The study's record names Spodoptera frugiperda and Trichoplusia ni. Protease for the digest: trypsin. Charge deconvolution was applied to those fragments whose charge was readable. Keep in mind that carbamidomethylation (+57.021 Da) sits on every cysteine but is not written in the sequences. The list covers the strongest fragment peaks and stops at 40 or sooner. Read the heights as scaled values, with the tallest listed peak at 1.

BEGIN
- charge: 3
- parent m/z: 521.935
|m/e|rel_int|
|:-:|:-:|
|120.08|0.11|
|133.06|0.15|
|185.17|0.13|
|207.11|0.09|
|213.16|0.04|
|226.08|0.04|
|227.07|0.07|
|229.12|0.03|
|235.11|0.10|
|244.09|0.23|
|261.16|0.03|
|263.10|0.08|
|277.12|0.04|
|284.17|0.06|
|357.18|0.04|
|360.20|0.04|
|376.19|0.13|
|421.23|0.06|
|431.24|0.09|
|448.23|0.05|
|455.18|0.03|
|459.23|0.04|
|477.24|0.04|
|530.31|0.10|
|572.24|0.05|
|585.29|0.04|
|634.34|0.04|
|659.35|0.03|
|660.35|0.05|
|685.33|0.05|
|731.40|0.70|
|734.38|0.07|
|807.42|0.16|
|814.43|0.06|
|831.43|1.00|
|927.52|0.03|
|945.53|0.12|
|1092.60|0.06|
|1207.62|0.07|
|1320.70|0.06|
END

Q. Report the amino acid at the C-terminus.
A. K, that is, lysine.

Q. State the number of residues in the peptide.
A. It contains 13 residues.

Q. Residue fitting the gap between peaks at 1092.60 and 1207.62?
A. Delta = 115.02; match: aspartate (D) (residue mass 115.03).

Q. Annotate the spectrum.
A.
mz,ion
731.40,y6
244.09,b2
376.19,LDF internal
945.53,y8
120.08,immonium F
235.11,DF-CO internal
263.10,DF internal
227.07,b2-NH3
1207.62,y10
1320.70,y11
1092.60,y9
421.23,y3
814.43,y7-H2O
284.17,y2
448.23,PNVH internal
634.34,y5
477.24,DFLT internal
226.08,b2-H2O
357.18,b3
585.29,PNVHH internal
927.52,y8-H2O
261.16,FL internal
455.18,b4-NH3
229.12,LD internal

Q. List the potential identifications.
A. DQLDFLTPNVHHK (prob. 0.99)